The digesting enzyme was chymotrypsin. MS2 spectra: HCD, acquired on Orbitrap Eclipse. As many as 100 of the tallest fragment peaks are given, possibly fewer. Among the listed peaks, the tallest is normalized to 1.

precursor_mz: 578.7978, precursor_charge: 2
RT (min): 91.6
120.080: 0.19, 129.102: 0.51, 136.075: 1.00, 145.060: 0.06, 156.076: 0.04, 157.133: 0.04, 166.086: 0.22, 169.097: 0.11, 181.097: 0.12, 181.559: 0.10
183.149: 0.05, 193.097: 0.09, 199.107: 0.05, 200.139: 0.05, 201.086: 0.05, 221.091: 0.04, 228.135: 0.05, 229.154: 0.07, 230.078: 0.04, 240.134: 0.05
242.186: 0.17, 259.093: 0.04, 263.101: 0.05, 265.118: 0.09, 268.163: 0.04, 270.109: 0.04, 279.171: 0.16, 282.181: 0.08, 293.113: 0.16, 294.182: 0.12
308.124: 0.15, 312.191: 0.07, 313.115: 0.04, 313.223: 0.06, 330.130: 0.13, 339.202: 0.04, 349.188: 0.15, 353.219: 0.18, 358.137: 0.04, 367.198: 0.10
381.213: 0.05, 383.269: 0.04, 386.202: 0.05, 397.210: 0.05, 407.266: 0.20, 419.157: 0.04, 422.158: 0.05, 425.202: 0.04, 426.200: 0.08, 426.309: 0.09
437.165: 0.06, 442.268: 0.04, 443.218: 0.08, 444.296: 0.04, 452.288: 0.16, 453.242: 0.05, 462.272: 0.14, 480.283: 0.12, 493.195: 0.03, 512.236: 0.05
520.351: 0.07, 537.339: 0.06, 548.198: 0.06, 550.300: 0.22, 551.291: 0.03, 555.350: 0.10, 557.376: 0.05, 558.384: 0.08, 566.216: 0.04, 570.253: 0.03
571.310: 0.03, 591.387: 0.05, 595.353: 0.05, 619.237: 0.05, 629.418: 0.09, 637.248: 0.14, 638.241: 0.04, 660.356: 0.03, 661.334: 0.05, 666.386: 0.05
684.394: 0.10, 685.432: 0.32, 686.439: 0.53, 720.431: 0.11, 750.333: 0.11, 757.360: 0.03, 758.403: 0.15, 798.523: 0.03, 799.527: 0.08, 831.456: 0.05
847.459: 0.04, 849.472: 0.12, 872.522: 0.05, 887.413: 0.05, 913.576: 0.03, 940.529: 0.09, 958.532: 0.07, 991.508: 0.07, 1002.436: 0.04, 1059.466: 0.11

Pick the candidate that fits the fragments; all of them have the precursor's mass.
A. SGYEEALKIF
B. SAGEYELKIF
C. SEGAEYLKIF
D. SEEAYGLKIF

A, namely SGYEEALKIF.

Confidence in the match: high
Peak identities: 120.080 (Imm-F); 136.075 (Imm-Y); 145.060 (b2); 166.086 (y1); 279.171 (y2); 308.124 (b3); 313.223 (int(ALK)); 330.130 (int(EEA)); 407.266 (y3); 419.157 (b4-H2O); 422.158 (int(YEE)); 426.309 (int(ALKI)); 437.165 (b4); 442.268 (int(EALK)); 493.195 (int(YEEA)); 520.351 (y4); 548.198 (b5-H2O); 566.216 (b5); 591.387 (y5); 619.237 (b6-H2O); 637.248 (b6); 720.431 (y6); 750.333 (b7); 831.456 (y7-H2O); 849.472 (y7); 991.508 (b9)